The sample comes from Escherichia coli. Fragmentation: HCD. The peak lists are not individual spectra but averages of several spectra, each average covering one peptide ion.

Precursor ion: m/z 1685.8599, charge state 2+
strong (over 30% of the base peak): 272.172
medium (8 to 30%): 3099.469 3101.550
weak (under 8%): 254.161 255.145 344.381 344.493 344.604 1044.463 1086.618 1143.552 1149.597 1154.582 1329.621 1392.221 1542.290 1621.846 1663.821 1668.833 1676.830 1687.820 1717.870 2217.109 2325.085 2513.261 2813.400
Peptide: TADGKDYLVVATTRPETLLGDTGVAVNPEDPR
How sure: 60%
Other candidates: n/a
Fragment assignments: 272.172 -> y2 +PR, 1154.582 -> y11, 1392.221 -> y26 2+, 1542.290 -> y29 2+ +GKD, 1717.870 -> b16, 2217.109 -> b21, 3099.469 -> b30, 254.161 -> y2-H2O, 255.145 -> y2-NH3, 1676.830 -> p-H2O 2+